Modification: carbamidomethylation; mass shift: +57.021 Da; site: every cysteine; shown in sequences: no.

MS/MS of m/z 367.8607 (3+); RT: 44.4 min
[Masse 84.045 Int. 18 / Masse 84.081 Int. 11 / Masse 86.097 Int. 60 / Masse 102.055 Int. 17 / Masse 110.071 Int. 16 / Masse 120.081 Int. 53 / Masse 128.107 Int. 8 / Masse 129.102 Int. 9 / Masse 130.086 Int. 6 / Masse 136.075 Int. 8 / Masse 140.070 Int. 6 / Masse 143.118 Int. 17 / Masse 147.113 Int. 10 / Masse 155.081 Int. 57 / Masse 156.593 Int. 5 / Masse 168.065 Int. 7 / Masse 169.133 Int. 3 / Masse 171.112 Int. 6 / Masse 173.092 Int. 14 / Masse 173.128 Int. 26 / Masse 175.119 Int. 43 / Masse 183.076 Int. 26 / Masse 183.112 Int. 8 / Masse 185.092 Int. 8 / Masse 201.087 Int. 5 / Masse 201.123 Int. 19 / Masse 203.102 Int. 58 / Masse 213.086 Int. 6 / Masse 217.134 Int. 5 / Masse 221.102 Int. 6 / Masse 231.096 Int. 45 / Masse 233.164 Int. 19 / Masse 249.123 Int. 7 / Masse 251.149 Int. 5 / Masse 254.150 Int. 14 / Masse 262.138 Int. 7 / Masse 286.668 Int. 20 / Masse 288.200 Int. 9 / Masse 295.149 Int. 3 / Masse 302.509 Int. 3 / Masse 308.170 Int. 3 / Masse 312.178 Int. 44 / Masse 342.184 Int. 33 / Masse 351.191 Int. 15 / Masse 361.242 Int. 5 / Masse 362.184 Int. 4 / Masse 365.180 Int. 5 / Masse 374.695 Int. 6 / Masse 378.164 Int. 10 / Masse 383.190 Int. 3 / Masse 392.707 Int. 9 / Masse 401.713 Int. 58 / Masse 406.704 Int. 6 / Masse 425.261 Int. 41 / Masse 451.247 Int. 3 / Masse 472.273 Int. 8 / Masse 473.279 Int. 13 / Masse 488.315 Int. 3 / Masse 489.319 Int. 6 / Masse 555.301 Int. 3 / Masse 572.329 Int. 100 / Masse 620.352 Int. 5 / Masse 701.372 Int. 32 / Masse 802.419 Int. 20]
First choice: EAVTEFLHR
Probability correct: 99%
PTMs: none
Explained intensity: 76%
Species: Nasonia vitripennis
Order taken from the database: E1-A2
Interpreted peaks:
m/z 84.045: immonium E-H2O
m/z 86.097: immonium L/I
m/z 102.055: a_1
m/z 110.071: immonium H
m/z 120.081: immonium F
m/z 143.118: int. AV-CO
m/z 156.593: y_2 2+
m/z 171.112: int. AV
m/z 173.092: a_2
m/z 173.128: int. VT-CO
m/z 175.119: y_1
m/z 183.076: b_2-H2O
m/z 183.112: int. VT-H2O
m/z 201.087: b_2
m/z 201.123: int. VT
m/z 203.102: int. TE-CO
m/z 213.086: int. TE-H2O
m/z 231.096: int. TE
m/z 251.149: int. LH
m/z 286.668: y_4 2+
m/z 295.149: y_2-NH3
m/z 312.178: y_2
m/z 342.184: y_5-H2O 2+
m/z 351.191: y_5 2+
m/z 362.184: precursor-NH3 3+
m/z 378.164: int. TEF
m/z 383.190: b_4-H2O
m/z 392.707: y_6-H2O 2+
m/z 401.713: y_6 2+
m/z 425.261: y_3
m/z 451.247: y_7 2+
m/z 555.301: y_4-NH3
m/z 572.329: y_4
m/z 701.372: y_5
m/z 802.419: y_6

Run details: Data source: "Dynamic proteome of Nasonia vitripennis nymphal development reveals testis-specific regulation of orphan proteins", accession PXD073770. The specimen is from Nasonia vitripennis. Cleavage enzyme: trypsin. For these measurements the instrument was Q Exactive HF.